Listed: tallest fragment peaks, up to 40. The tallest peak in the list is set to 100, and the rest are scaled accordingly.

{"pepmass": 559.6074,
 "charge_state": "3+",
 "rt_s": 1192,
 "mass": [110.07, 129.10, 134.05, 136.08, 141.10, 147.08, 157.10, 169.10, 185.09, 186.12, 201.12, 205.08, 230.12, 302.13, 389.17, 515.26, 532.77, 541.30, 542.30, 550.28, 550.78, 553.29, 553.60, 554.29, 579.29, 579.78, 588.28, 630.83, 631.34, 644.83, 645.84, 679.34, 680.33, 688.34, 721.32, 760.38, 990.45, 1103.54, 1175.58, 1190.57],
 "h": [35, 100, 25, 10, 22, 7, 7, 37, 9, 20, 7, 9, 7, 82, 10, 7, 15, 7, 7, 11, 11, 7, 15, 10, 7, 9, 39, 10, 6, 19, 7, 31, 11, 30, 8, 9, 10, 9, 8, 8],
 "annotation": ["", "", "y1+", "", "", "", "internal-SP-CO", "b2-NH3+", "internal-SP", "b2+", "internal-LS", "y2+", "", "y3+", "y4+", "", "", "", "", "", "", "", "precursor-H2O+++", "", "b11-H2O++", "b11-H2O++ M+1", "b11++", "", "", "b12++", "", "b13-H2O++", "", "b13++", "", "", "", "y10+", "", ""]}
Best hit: GKSAETRESTQLSPAD, highly likely
Modifications: none
Molecular formula: C67H113N21O29
Calculated monoisotopic mass: 1675.8013 Da
Mass error: -0.6 ppm
Bonds covered: 7 of 15
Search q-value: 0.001
Protein match: RNA cytosine C(5)-methyltransferase NSUN2 (NSUN2, Q08J23)
Taxon: Homo sapiens
Residues the ladder does not order: G1-K2, S3-T6, R7-Q11

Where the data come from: The study covers Escherichia coli and Homo sapiens. Recorded for this sample: strain: A549; material: cells. There was no protease digestion in this experiment. The instrument in this experiment was Orbitrap Exploris 480; ions were fragmented by HCD.